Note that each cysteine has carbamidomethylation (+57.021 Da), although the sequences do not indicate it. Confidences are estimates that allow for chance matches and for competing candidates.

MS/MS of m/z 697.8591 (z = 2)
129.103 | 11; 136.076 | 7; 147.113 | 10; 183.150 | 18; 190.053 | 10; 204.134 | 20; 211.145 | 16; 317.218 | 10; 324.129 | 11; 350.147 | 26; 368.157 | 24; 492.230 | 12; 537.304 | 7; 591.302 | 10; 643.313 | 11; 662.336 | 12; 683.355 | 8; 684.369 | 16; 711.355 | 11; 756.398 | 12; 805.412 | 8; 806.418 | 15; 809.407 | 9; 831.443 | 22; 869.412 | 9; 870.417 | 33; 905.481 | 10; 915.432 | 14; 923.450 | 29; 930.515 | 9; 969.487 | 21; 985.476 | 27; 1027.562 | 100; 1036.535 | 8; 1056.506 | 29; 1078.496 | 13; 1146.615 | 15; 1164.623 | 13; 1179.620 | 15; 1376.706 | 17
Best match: ETHPVFFGYLGK (almost certain)
Molecular formula: C68H95N15O17 | Monoisotopic mass: 1393.7030 Da | Explained intensity: 48% | Bonds covered: 10 of 11 | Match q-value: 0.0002 | Neutral mass: 1393.704 Da | Residues the ladder does not order: E1-T2
Ion assignments:
mz,ion
147.113,y1 +K
204.134,y2 +G
317.218,y3 +L
537.304,y5 +GY
684.369,y6 +F
831.443,y7 +F
930.515,y8 +V
1027.562,y9 +P
1164.623,y10 +H
368.157,b3 +ETH
711.355,b6 +PVF
915.432,b8 +FG
1078.496,b9 +Y
129.103,y1-H2O
350.147,b3-H2O
683.355,a6
136.076,imm. Y

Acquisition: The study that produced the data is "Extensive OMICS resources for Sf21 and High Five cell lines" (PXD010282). Organisms in this study: Spodoptera frugiperda and Trichoplusia ni. Recorded for this sample: strain: High Five; material: cells; extract: tryptic peptides, high pH reversed-phase prefractionated; method: MaxQuant Andromeda peak list, HCD FTMS. The digest was prepared with trypsin. Fragment peaks have been charge-reduced to 1+ wherever their charge could be determined.